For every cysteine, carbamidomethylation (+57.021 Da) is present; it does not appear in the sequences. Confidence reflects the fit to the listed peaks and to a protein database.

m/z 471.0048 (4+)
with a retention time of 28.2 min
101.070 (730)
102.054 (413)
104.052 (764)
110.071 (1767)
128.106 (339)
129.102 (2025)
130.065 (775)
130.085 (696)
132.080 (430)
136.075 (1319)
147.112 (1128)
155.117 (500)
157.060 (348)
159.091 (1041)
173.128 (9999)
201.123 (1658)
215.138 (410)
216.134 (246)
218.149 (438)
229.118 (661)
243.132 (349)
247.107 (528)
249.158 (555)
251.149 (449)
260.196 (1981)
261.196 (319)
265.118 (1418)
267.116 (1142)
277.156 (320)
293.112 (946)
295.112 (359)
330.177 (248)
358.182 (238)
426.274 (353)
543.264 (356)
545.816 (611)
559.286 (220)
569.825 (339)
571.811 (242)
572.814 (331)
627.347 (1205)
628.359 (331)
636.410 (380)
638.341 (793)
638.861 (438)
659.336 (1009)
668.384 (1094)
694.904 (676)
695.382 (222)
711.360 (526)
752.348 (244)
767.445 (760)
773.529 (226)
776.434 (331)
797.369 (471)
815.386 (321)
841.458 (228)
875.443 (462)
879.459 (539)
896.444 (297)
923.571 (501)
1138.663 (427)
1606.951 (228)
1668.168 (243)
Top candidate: TVEYLHSQGVVHRDLK - 0.99
Monoisotopic mass: 1879.9904 Da; Precursor mass error: -0.2 ppm; Matched intensity: 61%; Bonds covered: 9 of 15; Stretches of unproven order: T1-V2, S7-V10, H12-D14
What each peak is:
- 101.07: imm(Q)
- 102.05: imm(E)
- 110.07: imm(H)
- 129.10: y1-H2O
- 130.09: y1-NH3
- 136.08: imm(Y)
- 147.11: y1
- 173.13: a2
- 201.12: b2
- 229.12: int. VE
- 249.16: int. YL-CO
- 251.15: int. LH
- 260.20: y2
- 265.12: int. EY-CO
- 277.16: int. YL
- 293.11: int. EY
- 569.83: y10++
- 638.34: y11++
- 668.38: y5
- 694.90: y12++
- 767.45: y6
- 776.43: y13++

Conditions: The sample under study is from Homo sapiens. enzyme=trypsin. Fragmented by HCD.